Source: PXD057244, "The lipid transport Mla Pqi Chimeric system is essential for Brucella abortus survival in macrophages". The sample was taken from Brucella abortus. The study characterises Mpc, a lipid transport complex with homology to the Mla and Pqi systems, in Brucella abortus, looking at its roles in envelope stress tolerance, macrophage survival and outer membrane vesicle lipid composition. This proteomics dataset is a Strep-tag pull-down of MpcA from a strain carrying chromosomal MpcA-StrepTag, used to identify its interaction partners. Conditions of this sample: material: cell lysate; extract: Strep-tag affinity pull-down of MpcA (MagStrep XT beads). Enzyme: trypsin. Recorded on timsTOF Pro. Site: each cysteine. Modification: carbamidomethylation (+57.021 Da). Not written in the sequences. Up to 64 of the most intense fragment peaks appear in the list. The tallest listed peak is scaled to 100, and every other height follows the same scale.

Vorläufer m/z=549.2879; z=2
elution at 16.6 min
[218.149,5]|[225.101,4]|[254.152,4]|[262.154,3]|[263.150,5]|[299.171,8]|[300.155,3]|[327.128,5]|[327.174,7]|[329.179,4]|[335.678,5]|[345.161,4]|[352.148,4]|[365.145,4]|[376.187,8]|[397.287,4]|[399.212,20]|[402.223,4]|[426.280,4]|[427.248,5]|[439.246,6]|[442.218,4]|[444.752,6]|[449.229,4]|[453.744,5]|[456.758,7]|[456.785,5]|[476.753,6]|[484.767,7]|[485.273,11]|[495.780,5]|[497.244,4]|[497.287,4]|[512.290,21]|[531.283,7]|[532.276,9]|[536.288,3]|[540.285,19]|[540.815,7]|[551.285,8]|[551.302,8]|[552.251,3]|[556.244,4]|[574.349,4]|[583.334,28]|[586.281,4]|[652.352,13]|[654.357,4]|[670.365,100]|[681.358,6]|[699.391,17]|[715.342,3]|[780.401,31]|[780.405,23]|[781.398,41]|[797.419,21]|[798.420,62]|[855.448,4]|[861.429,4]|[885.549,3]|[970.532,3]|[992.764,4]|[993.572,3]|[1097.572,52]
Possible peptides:
- EGLQSALHSR [confident]
Modified residues: none; Molecular formula: C45H76N16O16; Calculated mass: 1096.5625 Da; Precursor mass error: -1.2 ppm; Protein: DUF1214 domain-containing protein (BruAb1_0603, Q57EF3); Residues: 121-130; Taxon: Brucella abortus; Precursor neutral mass: 1096.561 Da; Order taken from the database: G2-L3, S9-R10
Ion assignments: y2 = 262.154 | int. GLQ = 299.171 | b3 = 300.155 | y6-NH3++ = 327.174 | y3 = 399.212 | y9++ = 484.767 | b5-H2O = 497.244 | y4 = 512.290 | prec-H2O++ = 540.285 | y5 = 583.334 | b6 = 586.281 | y6-H2O = 652.352 | y6 = 670.365 | b7-H2O = 681.358 | y7-H2O = 780.405 | y7-NH3 = 781.398 | y7 = 798.420 | prec = 1097.572